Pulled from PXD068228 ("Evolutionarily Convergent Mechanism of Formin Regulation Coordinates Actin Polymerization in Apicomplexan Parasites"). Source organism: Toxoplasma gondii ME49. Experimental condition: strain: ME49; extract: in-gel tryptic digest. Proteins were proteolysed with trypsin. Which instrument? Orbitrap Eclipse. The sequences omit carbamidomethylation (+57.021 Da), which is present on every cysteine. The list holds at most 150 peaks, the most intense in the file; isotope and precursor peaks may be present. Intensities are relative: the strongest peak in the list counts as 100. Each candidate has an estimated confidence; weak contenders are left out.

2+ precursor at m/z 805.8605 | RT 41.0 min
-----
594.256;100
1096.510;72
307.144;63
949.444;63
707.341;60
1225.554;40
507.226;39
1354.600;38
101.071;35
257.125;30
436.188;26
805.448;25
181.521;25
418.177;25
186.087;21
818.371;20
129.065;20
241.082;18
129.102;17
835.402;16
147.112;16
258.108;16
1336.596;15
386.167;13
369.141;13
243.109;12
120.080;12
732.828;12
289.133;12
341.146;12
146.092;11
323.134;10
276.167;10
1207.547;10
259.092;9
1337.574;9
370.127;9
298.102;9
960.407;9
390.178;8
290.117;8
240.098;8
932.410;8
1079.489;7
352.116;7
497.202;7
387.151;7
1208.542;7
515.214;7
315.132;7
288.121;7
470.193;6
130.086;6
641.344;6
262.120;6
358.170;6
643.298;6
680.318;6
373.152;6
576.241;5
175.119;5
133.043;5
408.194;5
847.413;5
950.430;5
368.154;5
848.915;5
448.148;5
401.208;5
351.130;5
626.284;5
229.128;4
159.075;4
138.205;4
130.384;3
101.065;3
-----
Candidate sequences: {"AGQEEFNQLSAECK": "almost certain"}
Modified residues: only the fixed ones | Elemental formula: C66H103N19O26S | Monoisotopic mass: 1609.7042 Da | Matched intensity: 82% | Bonds covered: 12 of 13 | Species: Toxoplasma gondii | Residues the ladder does not order: A1-G2
Assignments:
594.256 → y5
1096.510 → y9
307.144 → y2
949.444 → y8
707.341 → y6
1225.554 → y10
507.226 → y4
1354.600 → y11
101.071 → a2
257.125 → b3
436.188 → y3
418.177 → y3-H2O
186.087 → internal GQ
818.371 → y7-NH3
129.065 → b2
241.082 → internal EE-H2O
129.102 → y1-H2O
835.402 → y7
147.112 → y1
258.108 → internal QE
1336.596 → y11-H2O
386.167 → b4
369.141 → b4-NH3
243.109 → internal NQ
120.080 → immonium F
732.828 → y12-H2O++
289.133 → y2-H2O
1207.547 → y10-H2O
259.092 → internal EE
1337.574 → y11-NH3
390.178 → internal FNQ
290.117 → y2-NH3
240.098 → b3-NH3
932.410 → y8-NH3
1079.489 → y9-NH3
497.202 → b5-H2O
387.151 → internal QEE
1208.542 → y10-H2O isotope
515.214 → b5
315.132 → internal GQE
288.121 → internal SAE
130.086 → y1-NH3
262.120 → internal FN
576.241 → y5-H2O
133.043 → immonium C(cam)
368.154 → b4-H2O
448.148 → internal SAEC
229.128 → a3
159.075 → internal SA